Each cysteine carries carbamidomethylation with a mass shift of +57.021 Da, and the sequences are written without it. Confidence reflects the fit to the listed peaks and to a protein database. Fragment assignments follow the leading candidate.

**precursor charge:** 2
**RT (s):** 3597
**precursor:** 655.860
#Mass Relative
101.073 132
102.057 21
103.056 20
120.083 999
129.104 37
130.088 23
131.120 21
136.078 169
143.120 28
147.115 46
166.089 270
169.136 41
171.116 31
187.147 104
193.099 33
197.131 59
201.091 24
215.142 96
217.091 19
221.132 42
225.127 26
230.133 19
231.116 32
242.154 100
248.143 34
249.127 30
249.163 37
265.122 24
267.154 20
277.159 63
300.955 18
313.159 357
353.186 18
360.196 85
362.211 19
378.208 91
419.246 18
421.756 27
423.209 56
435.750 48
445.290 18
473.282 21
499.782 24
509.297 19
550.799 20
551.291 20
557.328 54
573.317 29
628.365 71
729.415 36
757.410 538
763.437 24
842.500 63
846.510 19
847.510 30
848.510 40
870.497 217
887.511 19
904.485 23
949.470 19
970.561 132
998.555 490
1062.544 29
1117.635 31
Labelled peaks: 120.083: Imm-F, 757.410: b7, 998.555: b9, 313.159: y2, 166.089: y1, 870.497: b8, 101.073: Imm-Q, 970.561: a9, 242.154: internal-IQ, 628.365: b6, 842.500: a8, 197.131: internal-PV, 423.209: y3-H2O, 557.328: b5, 435.750: b8++, 169.136: internal-PV-CO, 729.415: a7, 171.116: internal-VA, 573.317: b10++, 143.120: internal-VA-CO, 499.782: b9++, 201.091: internal-AE, 102.057: Imm-E
Top hit: GFRPVAEIQFF
Est. probability: 0.99
Monoisotopic mass: 1309.6819 Da | Intensity explained: 72% | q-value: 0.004 | Protein's organism: Brochothrix thermosphacta | Neutral mass: 1309.705 Da | Residues whose order the peaks leave open: G1-V5

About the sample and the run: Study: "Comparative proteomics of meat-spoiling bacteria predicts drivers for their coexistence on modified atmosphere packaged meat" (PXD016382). Sample conditions: material: bacterial cells; medium: meat simulation medium; time: exponential growth phase. Enzyme: trypsin. The instrument was Q Exactive HF-X, and the fragmentation method was HCD.